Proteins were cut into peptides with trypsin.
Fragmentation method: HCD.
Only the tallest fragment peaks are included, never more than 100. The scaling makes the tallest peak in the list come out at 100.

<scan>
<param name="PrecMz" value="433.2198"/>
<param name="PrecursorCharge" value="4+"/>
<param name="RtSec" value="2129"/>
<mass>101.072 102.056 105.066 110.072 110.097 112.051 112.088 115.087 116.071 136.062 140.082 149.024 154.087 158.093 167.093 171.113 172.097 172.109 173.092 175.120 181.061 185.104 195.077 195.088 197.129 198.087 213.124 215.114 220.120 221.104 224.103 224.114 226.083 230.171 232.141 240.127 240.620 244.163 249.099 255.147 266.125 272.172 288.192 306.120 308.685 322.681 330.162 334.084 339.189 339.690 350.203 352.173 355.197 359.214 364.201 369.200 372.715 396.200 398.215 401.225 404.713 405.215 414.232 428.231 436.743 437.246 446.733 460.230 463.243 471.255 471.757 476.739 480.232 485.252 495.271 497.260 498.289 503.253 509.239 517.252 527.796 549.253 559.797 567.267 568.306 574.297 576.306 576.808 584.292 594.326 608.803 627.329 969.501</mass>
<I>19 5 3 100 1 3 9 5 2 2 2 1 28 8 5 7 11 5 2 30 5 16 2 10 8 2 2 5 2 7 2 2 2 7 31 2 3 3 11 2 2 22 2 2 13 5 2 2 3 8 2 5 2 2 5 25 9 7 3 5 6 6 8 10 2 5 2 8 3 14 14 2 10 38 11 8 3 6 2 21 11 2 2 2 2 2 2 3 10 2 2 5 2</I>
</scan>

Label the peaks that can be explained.
* 175.120 = y1
* 232.141 = y2
* 369.200 = y3
* 185.104 = y3^2
* 497.260 = y4
* 584.292 = y5
* 359.214 = b1
* 322.681 = b3^2
* 396.200 = b4^2
* 460.230 = b5^2
* 517.252 = b6^2
* 158.093 = y1-NH3
* 215.114 = y2-NH3
* 352.173 = y3-NH3
* 480.232 = y4-NH3
* 240.620 = y4-NH3^2
* 567.267 = y5-NH3
* 498.289 = b2-NH3
* 627.329 = b3-NH3
* 969.501 = b6-CH4SO
* 608.803 = b8-NH3^2
* 167.093 = internal-HG-CO
* 195.088 = internal-HG
* 266.125 = internal-QH
* 101.072 = imm(Q)
* 102.056 = imm(E)
* 110.072 = imm(H)
* 112.088 = imm(R-NH3)
* 230.171 = tag ion

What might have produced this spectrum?
(tmt)-EREM(ox)QNLSQHGR (99%)

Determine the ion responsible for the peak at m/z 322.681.
m/z 322.681 = b3^2; the first 3 residues (ERE), charge 2+.